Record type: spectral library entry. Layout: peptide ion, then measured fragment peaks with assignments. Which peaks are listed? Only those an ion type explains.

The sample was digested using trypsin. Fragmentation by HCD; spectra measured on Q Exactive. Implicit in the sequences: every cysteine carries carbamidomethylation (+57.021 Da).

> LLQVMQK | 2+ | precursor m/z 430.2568
72.081	8	imm V
84.045	6	imm Q-NH3
84.081	4	imm K-NH3
86.097	100	imm L/I
101.071	11	imm Q
104.053	3	imm M
129.103	8	y1-H2O
130.087	4	y1-NH3
147.113	6	y1
199.181	28	a2
200.140	2	internal QV-CO
227.176	6	b2
228.135	2	internal QV
242.151	2	internal LQ
257.161	2	y2-H2O
258.145	4	y2-NH3
260.106	2	internal MQ
275.172	3	y2
355.236	2	b3
359.176	1	internal QVM
406.213	5	y3
505.285	3	y4
616.319	4	y5-NH3
633.343	3	y5
746.426	1	y6
How sure: 99%

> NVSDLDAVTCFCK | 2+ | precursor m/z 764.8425
120.081	2	imm F
130.087	2	y1-NH3
133.043	1	imm C(cam)
147.113	3	y1
169.098	13	internal VS-H2O
186.124	100	a2
187.108	1	internal VS
197.093	3	b2-NH3
201.124	2	internal VT
203.068	3	internal SD
214.119	34	b2
229.119	2	internal DL
262.086	2	internal TC
280.112	2	internal CF-CO
283.141	1	b3-H2O
284.124	4	b3-NH3
286.142	1	internal DAV
289.133	2	y2-H2O
301.151	4	b3
302.136	2	internal VSD
307.145	13	y2
308.107	3	internal CF
316.151	2	internal SDL
398.168	2	b4-H2O
399.153	2	b4-NH3
409.154	1	internal TCF
415.184	1	internal DLDA
416.178	6	b4
431.180	4	internal SDLD
454.213	10	y3
468.138	2	internal CFC
501.270	1	a5
512.240	1	b5-NH3
529.267	1	b5
614.245	13	y4
627.263	1	b6-NH3
698.297	1	b7-NH3
715.292	31	y5
814.361	11	y6
885.399	14	y7
983.405	1	y8-NH3
1000.425	17	y8
1113.509	7	y9
1228.536	5	y10
1315.572	20	y11
How sure: 99%

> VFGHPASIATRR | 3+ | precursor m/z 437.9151
110.072	61	imm H
112.087	5	imm R-NH3
120.081	75	imm F
141.103	7	internal PA-CO
167.093	23	internal GH-CO
169.098	7	internal PA
175.119	29	y1
195.089	34	internal GH
219.150	39	a2
235.119	8	internal HP
247.144	11	b2
336.861	8	y9(3+)
342.157	13	internal FGH
387.735	5	y7(2+)
436.261	100	y8(2+)
496.284	7	y9-NH3(2+)
504.787	7	y9(2+)
533.302	61	y10(2+)
598.319	6	y11-NH3(2+)
606.837	25	y11(2+)
607.339	30	y11(2+) M+1
703.428	5	y6
854.488	10	y8-NH3
871.510	15	y8
How sure: 99%

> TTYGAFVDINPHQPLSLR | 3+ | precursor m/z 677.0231
175.107	28	a2
175.120	7	y1
185.092	14	b2-H2O
191.117	7	internal AF-CO
201.123	11	internal LS
203.102	32	b2
219.113	8	internal AF
221.091	24	internal YG
235.119	13	internal PH
276.133	17	internal GAF
292.128	19	internal YGA
348.153	13	b3-H2O
362.171	12	internal FVD
425.746	14	y7(2+)
474.276	36	y8(2+)
585.372	82	y5
587.842	13	y10(2+)
588.339	14	y10(2+) M+1
645.350	12	y11(2+)
694.879	16	y12(2+)
713.428	23	y6
768.415	20	y13(2+)
803.937	8	y14(2+)
832.447	22	y15(2+)
850.488	17	y7
913.983	16	y16(2+)
947.540	100	y8
1061.591	54	y9
1174.668	18	y10
1289.701	29	y11
How sure: 99%